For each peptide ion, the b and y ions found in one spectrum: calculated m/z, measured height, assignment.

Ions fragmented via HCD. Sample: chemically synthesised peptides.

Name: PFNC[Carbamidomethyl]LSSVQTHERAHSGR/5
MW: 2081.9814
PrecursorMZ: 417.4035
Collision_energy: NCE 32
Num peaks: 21
175.119 25 y1
232.140 5 y2
245.128 19 b2
319.172 7 y3
342.188 7 y6^2
350.844 3 y9^3
359.171 29 b3
393.531 7 y10^3
406.710 11 y7^2
426.553 21 y11^3
455.564 6 y12^3
456.231 10 y4
475.239 26 y8^2
484.575 20 y13^3
519.202 36 b4
525.763 69 y9^2
527.268 10 y5
589.792 100 y10^2
639.327 40 y11^2
682.843 10 y12^2
726.359 3 y13^2

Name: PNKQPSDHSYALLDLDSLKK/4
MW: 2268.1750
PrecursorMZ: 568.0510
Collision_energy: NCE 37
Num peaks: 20
147.113 30 y1
212.103 33 b2
238.166 4 y4^2
275.208 33 y2
340.198 12 b3
352.221 9 y6^2
388.292 10 y3
409.191 6 b11^3
468.257 21 b4
475.324 41 y4
496.233 18 b9^2
577.765 24 b10^2
590.351 59 y5
613.283 100 b11^2
652.341 11 b6
669.826 36 b12^2
703.435 32 y6
783.881 11 b14^2
818.462 61 y7
931.546 23 y8

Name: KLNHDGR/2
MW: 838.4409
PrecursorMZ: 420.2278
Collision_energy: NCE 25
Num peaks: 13
175.119 17 y1
232.140 88 y2
242.186 5 b2
299.638 18 y5^2
347.167 15 y3
356.180 28 y6^2
356.229 6 b3
484.226 26 y4
493.288 5 b4
598.269 100 y5
608.315 51 b5
665.337 3 b6
711.353 73 y6

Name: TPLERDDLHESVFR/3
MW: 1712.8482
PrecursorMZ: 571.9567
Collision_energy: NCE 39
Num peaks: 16
175.119 74 y1
199.108 7 b2
322.187 5 y2
387.698 40 y6^2
421.256 7 y3
444.240 7 y7^2
508.288 67 y4
637.318 100 y10^2
637.330 100 y5
701.839 7 y11^2
758.381 34 y12^2
774.389 19 y6
806.908 7 y13^2
827.389 62 b7
887.473 15 y7
940.473 22 b8

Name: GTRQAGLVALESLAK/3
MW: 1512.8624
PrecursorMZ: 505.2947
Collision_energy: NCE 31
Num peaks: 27
147.113 10 y1
159.076 3 b2
218.150 11 y2
286.151 2 b6^2
315.178 4 b3
330.700 4 y6^2
331.234 5 y3
342.693 9 b7^2
366.219 3 y7^2
392.227 4 b8^2
418.266 18 y4
427.746 3 b9^2
443.236 5 b4
484.288 4 b10^2
514.273 9 b5
547.309 40 y5
571.295 29 b6
592.325 1 b12^2
660.393 54 y6
678.404 1 y13^2
684.379 100 b7
684.386 100 b14^2
731.430 83 y7
783.447 19 b8
830.498 34 y8
854.484 11 b9
943.582 2 y9

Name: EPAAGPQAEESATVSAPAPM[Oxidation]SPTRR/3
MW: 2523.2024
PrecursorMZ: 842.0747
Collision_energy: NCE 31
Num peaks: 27
175.119 14 y1
227.103 13 b2
298.140 9 b3
308.680 2 y5^2
369.177 12 b4
426.198 19 b5
430.724 14 y7^2
514.769 25 y9^2
529.320 2 y4
550.287 9 y10^2
593.803 17 y11^2
643.338 11 y12^2
651.310 4 b7
693.862 17 y13^2
722.347 4 b8
729.380 13 y14^2
772.896 35 y15^2
837.417 51 y16^2
860.441 2 y7
901.939 71 y17^2
937.457 98 y18^2
1001.487 27 y19^2
1028.531 5 y9
1050.013 94 y20^2
1078.524 100 y21^2
1114.042 28 y22^2
1149.561 27 y23^2

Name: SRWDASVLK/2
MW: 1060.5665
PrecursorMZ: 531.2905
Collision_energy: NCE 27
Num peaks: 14
147.113 53 y1
244.140 4 b2
260.197 36 y2
352.162 3 b6^2
359.265 3 y3
401.696 3 b7^2
446.297 3 y4
517.334 20 y5
545.247 25 b4
616.284 3 b5
703.316 23 b6
802.384 100 b7
818.441 6 y7
915.468 76 b8

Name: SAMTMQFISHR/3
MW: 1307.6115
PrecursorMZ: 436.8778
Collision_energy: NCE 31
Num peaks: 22
156.593 1 y2^2
159.076 44 b2
175.119 36 y1
200.109 3 y3^2
256.651 3 y4^2
290.117 4 b3
312.178 15 y2
330.185 4 y5^2
391.165 6 b4
394.214 8 y6^2
399.210 97 y3
459.734 16 y7^2
510.258 18 y8^2
512.294 67 y4
522.205 2 b5
575.778 7 y9^2
650.264 2 b6
659.362 100 y5
787.421 64 y6
797.332 1 b7
918.461 31 y7
1019.509 14 y8

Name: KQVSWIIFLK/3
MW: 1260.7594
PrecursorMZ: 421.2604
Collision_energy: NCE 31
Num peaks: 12
147.113 41 y1
257.161 4 b2
260.197 54 y2
260.678 9 y4^2
315.174 3 b5^2
356.229 21 b3
407.265 59 y3
443.261 20 b4
520.349 100 y4
629.341 66 b5
633.433 24 y5
742.425 14 b6

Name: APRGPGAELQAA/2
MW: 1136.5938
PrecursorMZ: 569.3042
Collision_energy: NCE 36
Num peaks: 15
161.092 14 y2
169.097 7 b2
289.151 2 y3
304.169 4 b7^2
325.198 4 b3
368.690 20 b8^2
382.220 2 b4
402.235 5 y4
425.233 6 b9^2
524.780 2 b11^2
536.294 8 b6
607.331 18 b7
736.374 100 b8
849.458 29 b9
977.516 12 b10

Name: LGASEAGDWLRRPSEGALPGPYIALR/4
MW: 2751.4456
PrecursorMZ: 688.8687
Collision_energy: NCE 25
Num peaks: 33
171.113 15 b2
175.119 4 y1
242.150 5 b3
288.203 2 y2
329.182 1 b4
359.240 11 y3
366.724 41 y6^2
395.235 2 y7^2
443.761 100 y8^2
472.324 15 y4
500.303 12 y9^2
529.262 1 b6
585.292 6 b17^3
622.987 10 b18^3
635.388 10 y5
655.338 2 b19^3
656.841 1 b12^2
674.345 10 b20^3
705.368 2 b13^2
732.440 17 y6
742.071 4 y20^3
765.750 5 y21^3
789.462 20 y7
808.764 6 y22^3
813.405 4 b15^2
837.775 19 y23^3
861.454 26 y24^3
877.434 37 b17^2
880.461 48 y25^3
886.515 23 y8
933.977 86 b18^2
1011.014 27 b20^2
1141.072 3 b22^2

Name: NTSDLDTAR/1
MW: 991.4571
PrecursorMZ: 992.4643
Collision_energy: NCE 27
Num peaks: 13
175.119 27 y1
216.098 4 b2
246.156 7 y2
347.204 96 y3
418.157 9 b4
462.231 8 y4
531.241 3 b5
575.315 100 y5
646.268 6 b6
690.342 4 y6
747.316 4 b7
777.374 5 y7
818.353 3 b8